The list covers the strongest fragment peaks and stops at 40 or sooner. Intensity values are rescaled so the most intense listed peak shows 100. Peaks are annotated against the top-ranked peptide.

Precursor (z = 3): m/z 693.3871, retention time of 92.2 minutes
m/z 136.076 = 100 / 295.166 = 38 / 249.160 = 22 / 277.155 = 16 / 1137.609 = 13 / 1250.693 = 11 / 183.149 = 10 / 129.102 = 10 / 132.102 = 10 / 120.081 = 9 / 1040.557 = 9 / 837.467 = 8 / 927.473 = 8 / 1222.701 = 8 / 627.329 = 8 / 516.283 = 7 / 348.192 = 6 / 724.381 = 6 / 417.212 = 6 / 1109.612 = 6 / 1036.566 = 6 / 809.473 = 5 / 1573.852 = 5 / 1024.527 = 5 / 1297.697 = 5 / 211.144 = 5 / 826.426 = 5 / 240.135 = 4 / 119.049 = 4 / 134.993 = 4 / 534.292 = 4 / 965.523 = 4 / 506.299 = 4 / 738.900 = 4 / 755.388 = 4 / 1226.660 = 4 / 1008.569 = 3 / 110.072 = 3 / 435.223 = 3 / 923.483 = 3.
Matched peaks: y1 132.102 | y2 295.166 | b2 277.155 | b3 348.192 | b4 435.223 | b5 534.292 | b14 1573.852 | b4-H2O 417.212 | b5-H2O 516.283 | a2 249.160 | a5 506.299 | int. PI-CO 183.149 | int. PI 211.144 | int. PRLME 627.329 | int. PRLMEP 724.381 | imm(Y) 136.076
Call: LYASVLTAQPRLMEPIYL
Assignment confidence: 90%
Competing matches: nothing close
Modifications: none; Chemical formula: C97H156N22O26S; Precursor error: +5.4 ppm; Explained intensity: 63%; Backbone bonds with an ion: 7 of 17; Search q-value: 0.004; Protein: Elongation factor 2 (EEF2, P13639); Residues: 729-746; Species: Homo sapiens; Measured neutral mass: 2077.139 Da; Stretches of unproven order: L1-Y2, L6-E14, P15-I16

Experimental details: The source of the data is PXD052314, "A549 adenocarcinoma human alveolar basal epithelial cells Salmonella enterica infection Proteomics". Species in the dataset: Escherichia coli and Homo sapiens. The sample: strain: A549; material: cells. The peptides under study were measured in the absence of a protease digestion step. The instrument was Orbitrap Exploris 480, and the fragmentation method was HCD.